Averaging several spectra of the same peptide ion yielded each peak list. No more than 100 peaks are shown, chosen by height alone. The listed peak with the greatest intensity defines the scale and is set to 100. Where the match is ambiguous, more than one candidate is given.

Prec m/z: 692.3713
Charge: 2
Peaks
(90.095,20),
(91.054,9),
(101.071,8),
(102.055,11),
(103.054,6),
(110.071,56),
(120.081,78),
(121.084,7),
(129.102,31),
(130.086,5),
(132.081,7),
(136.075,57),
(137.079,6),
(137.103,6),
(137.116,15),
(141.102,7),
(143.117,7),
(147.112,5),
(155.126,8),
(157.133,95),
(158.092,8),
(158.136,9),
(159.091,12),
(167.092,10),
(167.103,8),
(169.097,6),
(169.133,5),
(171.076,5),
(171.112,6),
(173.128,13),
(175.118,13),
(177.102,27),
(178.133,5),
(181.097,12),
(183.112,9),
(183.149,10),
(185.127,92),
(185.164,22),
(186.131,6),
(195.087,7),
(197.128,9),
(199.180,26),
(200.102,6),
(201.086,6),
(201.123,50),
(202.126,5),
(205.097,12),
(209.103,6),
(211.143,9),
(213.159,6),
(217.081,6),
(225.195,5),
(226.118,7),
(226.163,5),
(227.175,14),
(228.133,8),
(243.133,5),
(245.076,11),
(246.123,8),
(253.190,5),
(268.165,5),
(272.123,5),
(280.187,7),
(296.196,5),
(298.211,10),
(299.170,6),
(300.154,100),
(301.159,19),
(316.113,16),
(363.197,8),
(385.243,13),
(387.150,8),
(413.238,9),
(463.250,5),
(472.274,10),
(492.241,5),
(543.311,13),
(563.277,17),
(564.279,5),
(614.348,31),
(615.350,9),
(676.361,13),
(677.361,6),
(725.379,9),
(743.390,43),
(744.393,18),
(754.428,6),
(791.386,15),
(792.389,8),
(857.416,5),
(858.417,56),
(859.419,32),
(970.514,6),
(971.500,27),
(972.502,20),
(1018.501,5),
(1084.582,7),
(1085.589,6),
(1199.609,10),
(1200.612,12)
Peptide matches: {"AIDLIDEAASSIR[+10.0083]": "firm"}
Elemental formula: C52[13C]6H100N12[15N]4O22
Calculated monoisotopic mass: 1382.7281 Da
Backbone bonds with an ion: 11 of 12
Protein: Chaperone protein ClpB (clpB, P63284)
Position in protein: 390-402
Protein's organism: Escherichia coli
Residues whose order the peaks leave open: A1-I2
Peak identities:
b3	300.154
a2	157.133
b2	185.127
y8	858.417
y7	743.390
y8 isotope	859.419
y6	614.348
y9	971.500
y9 isotope	972.502
b3 isotope	301.159
y7 isotope	744.393
internal DEA	316.113
y5	543.311
y3	385.243
b12 isotope	1200.612
imm(E)	102.055
y2	298.211
y4	472.274
b12	1199.609
b4	413.238
a2 isotope	158.136
y6 isotope	615.350
y7-H2O	725.379
y7-H2O^2	363.197
internal DEAA	387.150
y10	1084.582
y10 isotope	1085.589
b2 isotope	186.131
internal EAA	272.123

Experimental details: Sample source (organism): Escherichia coli. Which fragmentation method? HCD.